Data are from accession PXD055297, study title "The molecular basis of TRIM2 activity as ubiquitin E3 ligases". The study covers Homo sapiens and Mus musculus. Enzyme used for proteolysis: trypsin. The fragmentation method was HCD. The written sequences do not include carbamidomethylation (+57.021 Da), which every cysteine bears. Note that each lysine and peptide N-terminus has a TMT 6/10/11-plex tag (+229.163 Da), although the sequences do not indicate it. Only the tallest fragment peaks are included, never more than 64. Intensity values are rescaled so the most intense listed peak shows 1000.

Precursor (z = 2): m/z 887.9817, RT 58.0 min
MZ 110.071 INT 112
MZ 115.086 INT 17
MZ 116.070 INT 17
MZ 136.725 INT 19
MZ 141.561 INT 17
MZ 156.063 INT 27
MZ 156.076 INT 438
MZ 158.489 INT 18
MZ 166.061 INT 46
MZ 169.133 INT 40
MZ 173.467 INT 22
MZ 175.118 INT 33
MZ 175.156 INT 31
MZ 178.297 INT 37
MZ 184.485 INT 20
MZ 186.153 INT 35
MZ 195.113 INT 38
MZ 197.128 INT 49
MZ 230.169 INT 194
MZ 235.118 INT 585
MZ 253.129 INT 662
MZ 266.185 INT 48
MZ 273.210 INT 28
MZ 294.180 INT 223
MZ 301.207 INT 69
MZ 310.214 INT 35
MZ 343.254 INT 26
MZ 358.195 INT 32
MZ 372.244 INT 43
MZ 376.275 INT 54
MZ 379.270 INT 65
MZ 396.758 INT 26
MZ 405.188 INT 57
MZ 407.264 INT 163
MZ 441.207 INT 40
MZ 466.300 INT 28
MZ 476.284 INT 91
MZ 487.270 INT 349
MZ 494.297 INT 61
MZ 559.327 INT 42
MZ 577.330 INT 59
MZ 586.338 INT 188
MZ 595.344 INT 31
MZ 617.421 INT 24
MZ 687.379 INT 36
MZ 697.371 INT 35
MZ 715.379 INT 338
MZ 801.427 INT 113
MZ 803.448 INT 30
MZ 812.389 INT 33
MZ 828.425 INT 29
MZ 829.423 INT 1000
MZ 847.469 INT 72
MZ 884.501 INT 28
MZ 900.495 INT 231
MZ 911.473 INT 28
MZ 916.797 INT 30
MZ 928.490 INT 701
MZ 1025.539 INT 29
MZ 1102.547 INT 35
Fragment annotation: 156.076 y1 +H, 253.129 y2 +P, 441.207 y4 +ST, 847.469 y8, 301.207 b1 +A, 372.244 b2 +A, 487.270 b3 +D, 586.338 b4 +V, 715.379 b5 +E, 829.423 b6 +N, 928.490 b7 +V, 1025.539 b8 +P, 235.118 y2-H2O, 697.371 b5-H2O, 812.389 b6-NH3, 273.210 a1, 801.427 a6, 900.495 a7, 169.133 internal VP-CO, 195.113 internal PP, 197.128 internal VP, 294.180 internal VPP, 407.264 internal PPVI, 494.297 internal PPVIS, 595.344 internal PPVIST, 110.071 imm H, 230.169 tag ion
Sequence: AADVENVPPVISTPH
Conf.: secure, 99%
Modified residues: only the fixed ones | Formula: C76[13C]4H128N19[15N]O25 | Calculated monoisotopic mass: 1773.9464 Da | Backbone bonds with an ion: 11 of 14 | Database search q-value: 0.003 | Precursor neutral mass: 1773.949 Da | Termini: one end was not made by the enzyme | Residues the ladder does not order: P9-I11, S12-T13